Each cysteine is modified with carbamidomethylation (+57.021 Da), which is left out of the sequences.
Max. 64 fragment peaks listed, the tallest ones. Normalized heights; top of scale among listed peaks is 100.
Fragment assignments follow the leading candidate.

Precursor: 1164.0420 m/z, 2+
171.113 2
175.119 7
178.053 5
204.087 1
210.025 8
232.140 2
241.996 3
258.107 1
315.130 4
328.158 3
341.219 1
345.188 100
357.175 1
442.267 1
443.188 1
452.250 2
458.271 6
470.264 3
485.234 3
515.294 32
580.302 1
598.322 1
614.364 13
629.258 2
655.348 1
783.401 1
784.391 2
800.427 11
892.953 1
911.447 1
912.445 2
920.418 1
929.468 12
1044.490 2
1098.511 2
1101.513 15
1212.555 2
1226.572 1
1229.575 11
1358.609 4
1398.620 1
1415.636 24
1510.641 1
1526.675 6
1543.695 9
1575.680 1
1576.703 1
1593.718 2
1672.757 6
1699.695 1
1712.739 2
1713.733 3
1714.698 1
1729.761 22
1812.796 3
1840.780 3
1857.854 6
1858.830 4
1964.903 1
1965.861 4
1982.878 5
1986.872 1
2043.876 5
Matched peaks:
| m/z | ion |
|---|---|
| 345.188 | y3 |
| 515.294 | y5 |
| 1415.636 | y14 |
| 1729.761 | y17 |
| 1101.513 | y11 |
| 614.364 | y6 |
| 929.468 | y9 |
| 800.427 | y8 |
| 1229.575 | y12 |
| 1543.695 | y15 |
| 175.119 | y1 |
| 1672.757 | y16 |
| 1526.675 | y15-NH3 |
| 1857.854 | y18 |
| 458.271 | y4 |
| 1982.878 | b20 |
| 2043.876 | y20 |
| 315.130 | internal GEQ |
| 1358.609 | y13 |
| 1965.861 | b20-NH3 |
| 1812.796 | b18 |
| 1713.733 | b17 |
| 470.264 | b5 |
| 1840.780 | y18-NH3 |
| 328.158 | y3-NH3 |
| 232.140 | y2 |
| 912.445 | b9 |
| 452.250 | b5-H2O |
| 1044.490 | y10 |
| 1098.511 | b11 |
| 1712.739 | y17-NH3 |
| 784.391 | b8 |
| 1212.555 | y12-NH3 |
| 171.113 | b2 |
| 920.418 | y18-H2O²⁺ |
| 1226.572 | b12 |
| 1964.903 | b20-H2O |
| 442.267 | a5 |
| 341.219 | b4 |
| 1398.620 | b14 |
| 783.401 | y8-NH3 |
| 1986.872 | y19 |
| 1510.641 | b15-NH3 |
| 598.322 | b6 |
| 655.348 | b7 |
| 911.447 | y9-H2O |
| 443.188 | internal QGEQ |
| 580.302 | b6-H2O |
| 258.107 | internal EQ |
Candidates:
1) GLIGEQGEQGEQGDEGEVGIP[Oxidation]GR [0.90]
Modifications: oxidation on P21; Molecular formula: C94H151N29O40; Theoretical neutral mass: 2326.0673 Da; Explained intensity: 91%; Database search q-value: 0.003; Residues the ladder does not order: G1-L2, G16-E17

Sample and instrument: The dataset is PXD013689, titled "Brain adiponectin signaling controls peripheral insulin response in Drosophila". Sample from Drosophila melanogaster. Proteins were subjected to digestion with trypsin. Recorded on Q Exactive.